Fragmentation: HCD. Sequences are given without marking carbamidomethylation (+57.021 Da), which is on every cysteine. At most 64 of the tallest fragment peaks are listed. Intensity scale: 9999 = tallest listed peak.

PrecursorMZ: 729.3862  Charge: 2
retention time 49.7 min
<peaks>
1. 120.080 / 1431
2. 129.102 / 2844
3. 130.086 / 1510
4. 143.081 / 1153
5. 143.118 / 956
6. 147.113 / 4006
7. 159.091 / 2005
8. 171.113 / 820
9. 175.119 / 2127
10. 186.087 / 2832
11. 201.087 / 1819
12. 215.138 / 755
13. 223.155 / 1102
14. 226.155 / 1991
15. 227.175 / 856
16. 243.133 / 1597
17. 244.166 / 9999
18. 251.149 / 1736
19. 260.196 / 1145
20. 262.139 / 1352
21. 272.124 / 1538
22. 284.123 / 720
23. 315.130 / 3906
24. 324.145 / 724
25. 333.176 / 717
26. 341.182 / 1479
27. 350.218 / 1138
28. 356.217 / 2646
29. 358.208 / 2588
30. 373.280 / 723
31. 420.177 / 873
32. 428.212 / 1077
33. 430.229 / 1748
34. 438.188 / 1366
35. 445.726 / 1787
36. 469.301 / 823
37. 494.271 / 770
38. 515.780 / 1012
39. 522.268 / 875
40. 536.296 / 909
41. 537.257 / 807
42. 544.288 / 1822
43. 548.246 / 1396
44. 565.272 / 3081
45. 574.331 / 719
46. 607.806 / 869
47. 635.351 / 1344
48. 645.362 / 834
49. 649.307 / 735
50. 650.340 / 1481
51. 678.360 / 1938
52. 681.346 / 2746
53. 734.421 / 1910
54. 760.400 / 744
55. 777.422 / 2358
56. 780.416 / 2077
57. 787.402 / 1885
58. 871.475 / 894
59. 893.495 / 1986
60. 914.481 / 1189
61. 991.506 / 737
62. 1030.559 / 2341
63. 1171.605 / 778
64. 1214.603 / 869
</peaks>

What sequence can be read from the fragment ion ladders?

The precursor ion (m/z 729.3862, charge 2+) has a neutral mass of 1456.758 Da.

From the C-terminus, the y series, with water plus one proton (19.018) as its origin:
y1 147.113: +128.095 = K
y2 244.166: +97.053 = P
y3 358.208: +114.042 = N
y4 544.288: +186.080 = W
y5 681.346: +137.058 = H
y6 780.416: +99.070 = V
y7 893.495: +113.079 = L/I
y8 1030.559: +137.064 = H
Gap between the last y ion and the whole peptide (MH+): 427.21 = a gap, left open

b series from the N-terminal end, starting value H+ (1.007):
b2 186.087: +185.080 = a gap consistent with A + N, or G + Q
b3 315.130: +129.043 = E
b4 428.212: +113.082 = L/I
b5 565.272: +137.060 = H
b6 678.360: +113.088 = L/I
b7 777.422: +99.062 = V
b8 914.481: +137.059 = H
b10 1214.603: +300.122 = a gap consistent with H + Y, or N + W
Step from the final b ion to the whole peptide (MH+ - H2O): 225.15 = a gap consistent with K + P

So far the sequence reads <gap 185.080>ELHLVHWNPK, with masses in place of the unread parts. L = Leu or Ile.

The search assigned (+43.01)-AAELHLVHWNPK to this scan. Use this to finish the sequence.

Gap 185.080 -> (+43.01)-AA (185.080)
Total: 1456.758 Da calculated, 1456.758 Da from the precursor.

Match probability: 99%
Peak identities: y(2) at 244.166 | y(1) at 147.113 | b(3) at 315.130 | b(5) at 565.272 | y(1)-H2O at 129.102 | b(2) at 186.087 | y(5) at 681.346 | y(3) at 358.208 | b(7) at 777.422 | y(8) at 1030.559 | y(6) at 780.416 | Imm-W at 159.091 | y(2)-H2O at 226.155 | y(7) at 893.495 | b(6) at 678.360 | y(4) at 544.288 | internal-AE at 201.087 | internal-LH at 251.149 | internal-EL at 243.133 | y(1)-NH3 at 130.086 | y(3)-NH3 at 341.182 | internal-HWN at 438.188 | b(8) at 914.481 | internal-HLV at 350.218 | internal-LH-CO at 223.155 | b(4) at 428.212 | y(8)²⁺ at 515.780 | internal-LVHW at 536.296 | b(10)²⁺ at 607.806 | b(10) at 1214.603 | internal-VHWN at 537.257 | internal-EL-CO at 215.138 | internal-HW at 324.145